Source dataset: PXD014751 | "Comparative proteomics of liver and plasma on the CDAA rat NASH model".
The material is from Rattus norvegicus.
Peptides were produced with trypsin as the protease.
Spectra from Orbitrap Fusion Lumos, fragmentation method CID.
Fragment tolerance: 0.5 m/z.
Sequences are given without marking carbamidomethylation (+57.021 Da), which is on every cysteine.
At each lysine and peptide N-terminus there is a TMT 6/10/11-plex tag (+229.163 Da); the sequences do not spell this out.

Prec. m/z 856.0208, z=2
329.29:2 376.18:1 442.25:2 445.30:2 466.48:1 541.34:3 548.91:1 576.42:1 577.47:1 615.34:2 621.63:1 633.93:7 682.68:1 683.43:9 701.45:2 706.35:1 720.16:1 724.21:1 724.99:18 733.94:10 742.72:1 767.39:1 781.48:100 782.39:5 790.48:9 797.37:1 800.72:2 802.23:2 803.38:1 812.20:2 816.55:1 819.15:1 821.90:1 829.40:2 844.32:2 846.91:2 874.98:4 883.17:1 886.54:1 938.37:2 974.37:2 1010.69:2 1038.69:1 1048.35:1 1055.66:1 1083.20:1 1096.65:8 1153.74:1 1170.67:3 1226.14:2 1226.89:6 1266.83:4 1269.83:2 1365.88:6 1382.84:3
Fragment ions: y12 = 1170.67, y14 = 1382.84, b3 = 541.34, b4 = 701.45, b6 = 829.40, b7 = 886.54, b9 = 1096.65, b11 = 1266.83, b12 = 1365.88, b4-H2O = 683.43, parent-H2O²⁺ = 846.91
Candidate sequences:
- VLVCGAGPIGIVTLL - high, 99%
Mods: only the fixed ones | Formula: C76[13C]4H140N17[15N]O20S | Mass error: -2.7 ppm | Explained intensity: 18% | Cleavages seen: 8 of 14 | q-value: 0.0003 | Protein match: Sorbitol dehydrogenase (Sord, P27867) | Organism: Rattus norvegicus | Neutral mass: 1710.027 Da | Cleavage: one end was not made by the enzyme | Order not fixed by the main ion series: L2-V3, G5-A6, P8-I9, G10-I11, T13-L15